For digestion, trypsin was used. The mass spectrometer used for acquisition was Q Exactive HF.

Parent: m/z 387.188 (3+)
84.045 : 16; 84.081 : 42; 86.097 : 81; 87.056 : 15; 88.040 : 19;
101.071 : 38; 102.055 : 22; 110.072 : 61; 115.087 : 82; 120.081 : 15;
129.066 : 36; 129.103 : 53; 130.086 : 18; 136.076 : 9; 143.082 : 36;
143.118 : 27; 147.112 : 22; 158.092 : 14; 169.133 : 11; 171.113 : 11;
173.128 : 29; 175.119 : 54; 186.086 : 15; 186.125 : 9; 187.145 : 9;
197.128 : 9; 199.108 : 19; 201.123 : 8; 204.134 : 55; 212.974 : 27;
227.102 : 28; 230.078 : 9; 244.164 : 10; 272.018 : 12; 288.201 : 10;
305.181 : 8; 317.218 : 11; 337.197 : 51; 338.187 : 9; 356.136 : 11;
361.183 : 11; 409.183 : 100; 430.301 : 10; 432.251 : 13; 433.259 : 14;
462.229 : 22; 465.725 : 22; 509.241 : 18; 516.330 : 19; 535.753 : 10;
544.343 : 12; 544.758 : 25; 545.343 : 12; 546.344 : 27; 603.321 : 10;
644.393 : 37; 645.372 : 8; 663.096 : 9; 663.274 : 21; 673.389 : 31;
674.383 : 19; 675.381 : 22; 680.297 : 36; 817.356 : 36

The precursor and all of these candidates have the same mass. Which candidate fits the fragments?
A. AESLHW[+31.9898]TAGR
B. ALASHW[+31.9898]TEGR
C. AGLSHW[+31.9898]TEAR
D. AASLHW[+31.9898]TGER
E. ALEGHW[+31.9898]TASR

Answer: D

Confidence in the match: good, 90%
Peak assignments:
409.183  y6++
115.087  a2
86.097  immonium L/I
110.072  immonium H
175.119  y1
680.297  y5
143.082  b2
817.356  y6
173.128  internal SL-CO
544.758  y9++
462.229  y4
465.725  y7++
102.055  immonium E
663.274  y5-NH3
509.241  y8++
84.045  immonium E-H2O
158.092  y1-NH3
356.136  internal HW[+31.9898]
361.183  y3
535.753  y9-H2O++
201.123  internal SL